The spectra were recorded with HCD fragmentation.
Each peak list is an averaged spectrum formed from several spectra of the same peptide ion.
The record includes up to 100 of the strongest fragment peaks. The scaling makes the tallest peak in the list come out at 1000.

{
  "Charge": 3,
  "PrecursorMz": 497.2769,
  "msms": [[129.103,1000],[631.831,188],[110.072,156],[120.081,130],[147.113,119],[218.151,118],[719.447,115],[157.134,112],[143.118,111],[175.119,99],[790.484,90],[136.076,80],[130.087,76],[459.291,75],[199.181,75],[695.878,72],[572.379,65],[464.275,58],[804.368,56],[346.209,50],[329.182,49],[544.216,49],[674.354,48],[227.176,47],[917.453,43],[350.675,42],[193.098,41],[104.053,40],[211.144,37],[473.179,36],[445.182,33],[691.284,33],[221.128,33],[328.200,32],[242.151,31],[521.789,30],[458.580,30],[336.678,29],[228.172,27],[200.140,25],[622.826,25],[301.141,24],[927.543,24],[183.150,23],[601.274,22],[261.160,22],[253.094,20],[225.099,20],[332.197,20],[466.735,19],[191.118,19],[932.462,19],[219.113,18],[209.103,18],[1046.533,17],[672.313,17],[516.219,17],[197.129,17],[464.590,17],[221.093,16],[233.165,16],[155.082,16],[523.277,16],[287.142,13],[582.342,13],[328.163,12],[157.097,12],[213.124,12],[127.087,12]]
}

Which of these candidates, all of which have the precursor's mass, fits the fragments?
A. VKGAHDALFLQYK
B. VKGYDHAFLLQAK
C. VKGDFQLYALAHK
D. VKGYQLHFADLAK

Best fit: B
b and y ions that find a matching peak: 4 for A, 14 for B, 4 for C and 6 for D.

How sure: near certain, 99%
Fragment annotation:
110.072,immonium H
120.081,immonium F
129.103,y1-18
130.087,y1-17
136.076,immonium Y
147.113,y1
200.140,y2-18
211.144,b2-17
218.151,y2
228.172,b2
328.200,y3-18
329.182,y3-17
332.197,internal AFL
346.209,y3
350.675,b6^2
459.291,y4
464.275,y8^2
473.179,internal GYDH
521.789,y9^2
572.379,y5
622.826,y11-18^2
631.831,y11^2
695.878,y12^2
719.447,y6
790.484,y7
927.543,y8